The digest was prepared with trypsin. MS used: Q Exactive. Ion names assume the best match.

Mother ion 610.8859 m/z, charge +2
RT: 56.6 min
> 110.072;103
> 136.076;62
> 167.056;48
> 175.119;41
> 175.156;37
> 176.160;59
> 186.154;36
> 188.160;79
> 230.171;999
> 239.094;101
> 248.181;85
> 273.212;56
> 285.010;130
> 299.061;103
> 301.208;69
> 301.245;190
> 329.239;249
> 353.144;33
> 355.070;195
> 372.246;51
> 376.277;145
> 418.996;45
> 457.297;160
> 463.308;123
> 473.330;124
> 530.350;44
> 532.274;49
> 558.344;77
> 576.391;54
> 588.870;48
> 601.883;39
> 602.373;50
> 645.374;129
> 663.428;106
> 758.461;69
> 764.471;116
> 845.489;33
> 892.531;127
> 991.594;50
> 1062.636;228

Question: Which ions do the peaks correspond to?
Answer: y1 +K[+229.1629] = 376.277, y2 +S = 463.308, y3 +I = 576.391, y4 +S = 663.428, y5 +T = 764.471, y6 +Q = 892.531, b1 +[+229.1629]-V = 329.239, b2 +Q = 457.297, b3 +T = 558.344, b4 +S = 645.374, b5 +I = 758.461, b6 +S = 845.489, a1 = 301.245, a3 = 530.350, precursor-18^2+ = 601.883, precursor-17^2+ = 602.373, tag ion = 230.171

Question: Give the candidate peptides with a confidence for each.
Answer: [+229.1629]-VQTSISK[+229.1629], 0.99

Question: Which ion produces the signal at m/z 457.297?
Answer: m/z 457.297: b2, the first 2 residues (VQ), charge 1+.

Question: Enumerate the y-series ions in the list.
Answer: y1, y2, y3, y4, y5 and y6.